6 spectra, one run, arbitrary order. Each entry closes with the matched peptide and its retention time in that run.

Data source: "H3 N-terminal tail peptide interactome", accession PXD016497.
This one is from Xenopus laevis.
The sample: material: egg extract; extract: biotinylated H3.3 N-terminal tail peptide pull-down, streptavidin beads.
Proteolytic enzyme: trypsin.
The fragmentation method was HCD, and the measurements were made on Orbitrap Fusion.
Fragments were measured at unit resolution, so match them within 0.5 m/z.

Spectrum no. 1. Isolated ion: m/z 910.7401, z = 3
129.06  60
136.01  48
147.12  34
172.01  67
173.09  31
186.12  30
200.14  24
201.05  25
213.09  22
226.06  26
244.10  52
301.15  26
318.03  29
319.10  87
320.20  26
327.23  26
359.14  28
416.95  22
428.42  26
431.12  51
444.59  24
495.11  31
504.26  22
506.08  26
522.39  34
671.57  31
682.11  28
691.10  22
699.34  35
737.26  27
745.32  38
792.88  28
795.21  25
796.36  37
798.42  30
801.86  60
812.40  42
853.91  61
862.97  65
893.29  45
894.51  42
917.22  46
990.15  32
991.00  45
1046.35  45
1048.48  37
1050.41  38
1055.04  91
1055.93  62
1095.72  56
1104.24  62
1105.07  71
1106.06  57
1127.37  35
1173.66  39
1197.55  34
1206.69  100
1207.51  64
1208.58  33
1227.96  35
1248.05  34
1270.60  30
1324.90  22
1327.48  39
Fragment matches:
129.06  y_1-H2O+
136.01  immonium Y
147.12  y_1+
172.01  b_2+
186.12  y_2-H2O+
301.15  y_3-NH3+ or b_3-H2O+
318.03  y_3+
319.10  b_3+
359.14  b_4-NH3+
431.12  y_4+
506.08  b_5-NH3+
792.88  y_14-H2O++
795.21  b_14-H2O++
801.86  y_14++
853.91  y_22+++
893.29  y_8+
917.22  y_16++
1055.04  y_18++
1104.24  y_19++
1206.69  y_21++
Rank 1: NGFGFVEFDDHRDADDAVYELNGK
Conf.: high, 99%
Other candidates: none
Elution time: 80.5 minutes

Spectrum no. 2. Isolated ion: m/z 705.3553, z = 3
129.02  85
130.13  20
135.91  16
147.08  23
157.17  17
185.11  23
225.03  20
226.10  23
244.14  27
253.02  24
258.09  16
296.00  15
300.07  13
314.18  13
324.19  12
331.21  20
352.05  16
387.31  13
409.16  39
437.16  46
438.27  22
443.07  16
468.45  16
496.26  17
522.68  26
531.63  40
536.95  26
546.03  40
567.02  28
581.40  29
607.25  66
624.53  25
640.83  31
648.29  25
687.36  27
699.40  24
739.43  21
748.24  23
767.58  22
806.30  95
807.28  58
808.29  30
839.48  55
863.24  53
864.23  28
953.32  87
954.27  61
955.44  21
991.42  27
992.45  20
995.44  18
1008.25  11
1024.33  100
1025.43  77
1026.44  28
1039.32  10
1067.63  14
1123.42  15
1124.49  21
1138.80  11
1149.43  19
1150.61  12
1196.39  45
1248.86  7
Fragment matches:
185.11  b_2+
300.07  b_3+
331.21  y_3+
409.16  a_4+
437.16  b_4+
496.26  b_9++
546.03  b_10++
581.40  b_11++
648.29  y_6+
699.40  precursor-H2O+++
748.24  b_7+
806.30  y_8+
807.28  y_8+ isotope
839.48  y_16++
863.24  b_8+
864.23  b_8+ isotope
953.32  y_9+
954.27  y_9+ isotope
991.42  b_9+
992.45  b_9+ isotope
1024.33  y_10+
1025.43  y_10+ isotope
1123.42  y_11+
Rank 1: LADHPDVDKVAFTGSTEVGR
Conf.: high, 99%
Other candidates: none
Elution time: 43.6 minutes

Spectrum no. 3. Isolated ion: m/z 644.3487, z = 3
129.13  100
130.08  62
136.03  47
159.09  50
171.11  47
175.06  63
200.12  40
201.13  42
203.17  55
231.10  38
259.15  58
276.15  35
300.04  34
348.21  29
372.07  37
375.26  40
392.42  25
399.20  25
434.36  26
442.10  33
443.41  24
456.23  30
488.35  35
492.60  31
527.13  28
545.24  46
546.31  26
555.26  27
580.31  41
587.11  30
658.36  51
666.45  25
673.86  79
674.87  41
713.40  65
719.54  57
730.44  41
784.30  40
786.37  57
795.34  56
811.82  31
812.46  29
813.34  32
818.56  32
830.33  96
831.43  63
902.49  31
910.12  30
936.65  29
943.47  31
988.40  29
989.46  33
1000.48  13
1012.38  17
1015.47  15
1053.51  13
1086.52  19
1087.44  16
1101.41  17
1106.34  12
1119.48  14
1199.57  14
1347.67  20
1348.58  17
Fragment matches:
129.13  b_2+
276.15  y_2+
375.26  y_3+
442.10  b_5+
488.35  y_4+
545.24  y_5+
658.36  y_6+
713.40  b_7+
795.34  y_15++ or b_8-NH3+
812.46  b_8+
830.33  y_8+
831.43  y_8+ isotope
943.47  b_9+
988.40  y_10+
1101.41  b_11+
1119.48  y_11+
Rank 1: AGTIVRDVMSAGDLGIVEK
Conf.: high, 99%
Other candidates: none
Elution time: 73.5 minutes

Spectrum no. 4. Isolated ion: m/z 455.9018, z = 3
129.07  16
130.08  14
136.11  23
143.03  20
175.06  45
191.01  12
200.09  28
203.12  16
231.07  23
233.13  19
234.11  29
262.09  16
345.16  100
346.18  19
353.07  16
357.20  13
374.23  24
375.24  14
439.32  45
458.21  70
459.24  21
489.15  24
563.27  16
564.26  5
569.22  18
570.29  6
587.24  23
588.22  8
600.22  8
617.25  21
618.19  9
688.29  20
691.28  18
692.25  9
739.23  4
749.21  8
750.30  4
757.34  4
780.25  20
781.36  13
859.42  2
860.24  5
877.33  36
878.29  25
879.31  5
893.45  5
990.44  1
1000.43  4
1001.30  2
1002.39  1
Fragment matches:
129.07  y_1-H2O+
136.11  immonium Y
234.11  a_2+
262.09  b_2+
357.20  y_3-NH3+
374.23  y_3+
439.32  y_7++ or b_7++
489.15  y_4+ or b_4+
569.22  b_5-NH3+
570.29  b_5-NH3+ isotope
600.22  y_5-NH3+
617.25  y_5+
618.19  y_5+ isotope
749.21  b_6+
750.30  b_6+ isotope
780.25  y_6+
781.36  y_6+ isotope
877.33  y_7+ or b_7+
990.44  y_8+
Rank 1: NFNLPYQDARK
Conf.: high, 99%
Other candidates: none
Elution time: 34.1 minutes

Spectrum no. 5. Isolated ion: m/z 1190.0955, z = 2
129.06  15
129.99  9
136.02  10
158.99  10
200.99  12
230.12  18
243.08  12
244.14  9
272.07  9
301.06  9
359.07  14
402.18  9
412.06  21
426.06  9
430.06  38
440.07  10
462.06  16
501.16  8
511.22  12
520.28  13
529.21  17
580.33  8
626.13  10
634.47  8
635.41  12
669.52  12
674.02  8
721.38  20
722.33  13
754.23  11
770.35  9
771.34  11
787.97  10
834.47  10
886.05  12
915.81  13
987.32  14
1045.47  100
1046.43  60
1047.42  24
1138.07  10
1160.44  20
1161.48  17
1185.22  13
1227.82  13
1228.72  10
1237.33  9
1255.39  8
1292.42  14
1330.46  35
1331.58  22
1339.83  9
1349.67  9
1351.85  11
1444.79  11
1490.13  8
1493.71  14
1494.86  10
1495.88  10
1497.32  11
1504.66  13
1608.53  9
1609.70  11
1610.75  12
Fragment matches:
129.06  y_1-H2O+
136.02  immonium Y
158.99  b_2+
230.12  b_3+
243.08  y_2-NH3+
301.06  b_4+
402.18  a_5+
412.06  b_5-H2O+
430.06  b_5+
501.16  a_6+
511.22  b_6-H2O+
520.28  y_4+
529.21  b_6+
626.13  b_7-NH3+
634.47  y_5+
721.38  y_6+
754.23  b_8-NH3+
771.34  b_8+
834.47  y_7+
886.05  b_9+
1045.47  y_9+
1046.43  y_9+ isotope
1160.44  y_10+
1161.48  y_10+ isotope
1330.46  y_12+
1331.58  y_12+ isotope
1493.71  y_13+
1494.86  y_13+ isotope
1608.53  y_14+
Rank 1: SAAAEVNQDYGLDPNISNFIIK
Conf.: high, 99%
Other candidates: none
Elution time: 102.2 minutes

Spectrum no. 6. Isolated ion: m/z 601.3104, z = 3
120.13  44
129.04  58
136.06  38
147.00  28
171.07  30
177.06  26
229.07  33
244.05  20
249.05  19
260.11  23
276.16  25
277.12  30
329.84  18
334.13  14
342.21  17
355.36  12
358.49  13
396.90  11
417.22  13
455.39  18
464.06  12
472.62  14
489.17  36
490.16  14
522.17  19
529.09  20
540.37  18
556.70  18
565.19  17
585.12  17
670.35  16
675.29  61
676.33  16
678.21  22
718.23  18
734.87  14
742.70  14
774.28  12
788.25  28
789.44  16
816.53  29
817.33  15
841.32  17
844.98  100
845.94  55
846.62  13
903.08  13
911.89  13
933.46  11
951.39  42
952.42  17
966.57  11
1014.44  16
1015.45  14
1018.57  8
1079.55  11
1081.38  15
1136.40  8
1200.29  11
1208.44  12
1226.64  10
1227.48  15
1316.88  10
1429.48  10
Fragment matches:
120.13  immonium F
129.04  y_1-H2O+
136.06  immonium Y
147.00  y_1+
171.07  b_2+
260.11  y_2+
417.22  b_7-H2O++
489.17  y_4+
490.16  y_4+ isotope
540.37  y_8++
675.29  y_5+
676.33  y_5+ isotope
678.21  y_10++
742.70  y_11++
788.25  y_6+
789.44  y_6+ isotope
816.53  y_12++
844.98  y_13++
951.39  y_7+
952.42  y_7+ isotope
1014.44  b_8+
1079.55  y_8+
1226.64  y_9+
Rank 1: LGFEEFKYLWDNIK
Conf.: high, 99%
Other candidates: none
Elution time: 108.3 minutes